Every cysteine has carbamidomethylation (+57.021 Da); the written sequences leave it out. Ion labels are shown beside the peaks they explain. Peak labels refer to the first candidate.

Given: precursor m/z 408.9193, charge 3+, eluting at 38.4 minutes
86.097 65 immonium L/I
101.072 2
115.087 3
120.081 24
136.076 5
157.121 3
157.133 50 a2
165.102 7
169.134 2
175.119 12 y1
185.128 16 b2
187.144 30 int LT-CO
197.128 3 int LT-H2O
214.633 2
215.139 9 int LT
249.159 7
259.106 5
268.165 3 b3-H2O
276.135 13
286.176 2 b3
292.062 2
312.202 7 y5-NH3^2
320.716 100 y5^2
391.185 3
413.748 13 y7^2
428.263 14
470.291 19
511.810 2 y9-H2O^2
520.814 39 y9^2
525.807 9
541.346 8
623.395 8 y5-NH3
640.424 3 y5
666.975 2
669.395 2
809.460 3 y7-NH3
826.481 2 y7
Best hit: ALTLADPIRVR
Posterior probability: 98%
Other contenders: none
Modifications: none
Theoretical neutral mass: 1223.7350 Da
Error: +0.9 ppm
Explained intensity: 74%
Backbone bonds with an ion: 5 of 10
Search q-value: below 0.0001
Protein match: 5'-nucleotidase SurE (surE, B8GX52)
Protein positions: 45-55
Taxon: Caulobacter vibrioides

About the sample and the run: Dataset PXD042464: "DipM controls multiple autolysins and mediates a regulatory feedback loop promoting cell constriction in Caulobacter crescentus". Species: Caulobacter vibrioides. Recorded for this sample: strain: NA1000 derivative; material: cells; extract: anti-FLAG co-immunoprecipitation after formaldehyde crosslinking. The proteins had been digested by trypsin. Run on Q Exactive Plus, fragmented with HCD.